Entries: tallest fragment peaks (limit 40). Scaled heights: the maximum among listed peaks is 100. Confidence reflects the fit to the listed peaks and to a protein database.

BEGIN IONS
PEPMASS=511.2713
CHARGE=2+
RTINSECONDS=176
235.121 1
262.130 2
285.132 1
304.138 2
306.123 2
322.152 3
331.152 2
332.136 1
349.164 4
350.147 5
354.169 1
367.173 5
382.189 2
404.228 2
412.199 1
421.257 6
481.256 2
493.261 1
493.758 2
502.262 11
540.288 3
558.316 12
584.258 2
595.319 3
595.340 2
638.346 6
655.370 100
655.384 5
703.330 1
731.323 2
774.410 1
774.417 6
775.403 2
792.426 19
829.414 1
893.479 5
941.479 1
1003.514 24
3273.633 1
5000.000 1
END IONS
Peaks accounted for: y3 at 421.257; y4 at 558.316; y5 at 655.370; y6 at 792.426; y7 at 893.479; b3 at 367.173; y3-NH3 at 404.228; y5-NH3 at 638.346; y6-NH3 at 775.403; b3-H2O at 349.164; b3-NH3 at 350.147; b5-NH3 at 584.258; b6-NH3 at 731.323; b7-H2O at 829.414; precursor-H2O(2+) at 502.262; internal-HP at 235.121; internal-PHF at 382.189; internal-PHFV at 481.256
Peptide call: QTHPHFVR, near certain
Modified residues: none
Elemental formula: C46H68N16O11
Calculated mass: 1020.5253 Da
Precursor error: +2.6 ppm
Share of listed intensity explained: 73%
Backbone bonds with an ion: 5 of 7
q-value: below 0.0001
Neutral mass: 1020.528 Da
Order taken from the database: F6-R8

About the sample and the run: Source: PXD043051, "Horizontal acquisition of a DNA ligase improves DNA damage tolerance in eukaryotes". The sample comes from Adineta vaga. The sample: material: whole animal soluble protein extract. Cleavage enzyme: trypsin. Run on timsTOF Pro.